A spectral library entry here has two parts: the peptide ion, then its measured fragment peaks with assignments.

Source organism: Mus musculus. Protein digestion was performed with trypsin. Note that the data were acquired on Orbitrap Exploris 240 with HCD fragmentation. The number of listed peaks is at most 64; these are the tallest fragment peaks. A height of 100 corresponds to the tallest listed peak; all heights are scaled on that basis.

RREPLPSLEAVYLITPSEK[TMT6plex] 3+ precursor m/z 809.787
110.070	24	?
120.079	12	?
136.074	13	immonium Y
159.089	10	?
175.116	7	?
176.158	5	?
197.125	5	?
228.101	19	?
230.167	63	intact tag
245.692	5	?
248.177	9	?
254.158	5	?
296.228	17	?
313.205	9	b2
345.199	8	y4²⁺
371.224	6	?
376.270	35	y1
457.755	5	?
461.277	6	?
505.310	16	y2
525.799	6	?
526.298	11	?
531.283	8	b9-NH3²⁺
539.795	59	b9²⁺
561.316	12	?
566.799	15	b10-NH3²⁺
575.314	61	b10²⁺
592.341	32	y3
610.849	31	?
624.355	8	?
624.846	54	b11²⁺
627.393	5	?
631.349	6	y9-NH3²⁺
635.352	10	b5-NH3
652.379	7	b5
681.393	6	?
689.391	100	y4
692.379	20	?
706.377	62	b12²⁺
723.353	6	?
746.412	17	?
748.920	14	?
749.422	14	?
762.918	30	b13²⁺
782.434	8	?
783.749	11	?
790.438	49	y5
805.961	9	?
819.959	6	?
903.519	21	y6
978.023	5	?
1016.598	9	y7
1061.558	9	b9-NH3
1104.597	5	?
1132.593	13	b10-NH3
1136.613	7	?
1149.620	6	b10
1179.665	6	y8
1231.658	10	b11-NH3
1453.031	6	?
1555.103	5	?
1593.930	6	?
2062.852	5	?
2270.121	6	?
How sure: confident, 99%

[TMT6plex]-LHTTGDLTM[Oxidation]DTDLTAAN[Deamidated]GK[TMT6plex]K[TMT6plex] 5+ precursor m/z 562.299
110.070	29	immonium H
120.079	10	?
145.095	12	?
175.116	11	?
197.125	11	?
199.068	12	?
226.659	9	?
228.101	24	?
230.166	57	intact tag
237.164	10	?
248.176	16	?
263.065	13	internal M[Oxidation]D
332.104	10	internal DTD
332.698	10	b4-H2O²⁺
343.249	10	b1
361.207	10	b5-H2O²⁺
364.111	16	internal TM[Oxidation]D
376.270	46	y1
395.274	11	?
395.775	100	y3²⁺
418.720	12	b6-H2O²⁺
427.726	61	b6²⁺
443.273	11	?
453.287	74	y4²⁺
470.270	14	?
473.321	30	?
480.306	30	b2
484.267	30	b7²⁺
488.807	83	y5²⁺
505.312	10	?
511.787	9	?
516.776	11	?
524.324	58	y6²⁺
525.785	55	b8-H2O²⁺
534.790	14	b8²⁺
574.848	87	y7²⁺
581.351	11	b3
592.639	9	?
599.303	10	b9-H2O²⁺
631.391	12	y8²⁺
632.420	13	?
633.419	16	?
638.375	12	?
638.877	16	?
665.819	10	b10²⁺
666.320	12	b10²⁺ M+1
688.899	16	y9²⁺
700.865	9	?
747.450	9	?
748.441	13	?
751.448	9	?
773.854	22	b12²⁺
788.372	19	?
790.541	11	y3
854.443	46	b6
965.558	9	?
966.548	9	?
967.529	25	b7
1050.555	10	b8-H2O
1068.567	14	b8
1494.950	10	?
1591.846	9	?
2821.524	9	?
2846.005	10	?
How sure: confident, 99%